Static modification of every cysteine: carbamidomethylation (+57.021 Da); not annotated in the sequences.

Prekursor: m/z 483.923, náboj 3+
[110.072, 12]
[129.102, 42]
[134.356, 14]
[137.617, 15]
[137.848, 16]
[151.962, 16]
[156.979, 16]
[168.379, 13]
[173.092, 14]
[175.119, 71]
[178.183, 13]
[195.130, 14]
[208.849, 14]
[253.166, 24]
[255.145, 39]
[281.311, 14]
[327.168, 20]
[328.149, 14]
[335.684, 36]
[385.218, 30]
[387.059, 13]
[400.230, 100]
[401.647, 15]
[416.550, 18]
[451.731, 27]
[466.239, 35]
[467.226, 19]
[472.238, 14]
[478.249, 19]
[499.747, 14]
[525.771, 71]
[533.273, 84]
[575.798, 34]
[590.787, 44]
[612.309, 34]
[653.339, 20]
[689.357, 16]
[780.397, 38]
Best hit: IRDERPAPDGAPR
Confidence: 0.99
Molecular formula: C60H100N22O20
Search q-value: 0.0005
Measured neutral mass: 1448.747 Da
Stretches of unproven order: I1-R2, E4-R5, P6-A7, P8-D9, G10-P12
Ions assigned: y1 = 175.119, y4 = 400.230, y6 = 612.309, y8 = 780.397, y10++ = 533.273, y11++ = 590.787, b3 = 385.218, b5++ = 335.684, b9++ = 525.771, y2-NH3 = 255.145, b2-NH3 = 253.166, b5-NH3 = 653.339, b5-NH3++ = 327.168, precursor-NH3+++ = 478.249

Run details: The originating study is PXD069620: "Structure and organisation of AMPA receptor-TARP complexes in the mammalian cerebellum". In terms of species, the sample is from Sus scrofa domesticus. Sample details: material: cerebellar synaptosome AMPA receptor complexes; treatment: GluA4 nanobody (Nb74) pull-down. Digestion was done with trypsin. Which instrument and fragmentation? Q Exactive Plus and HCD.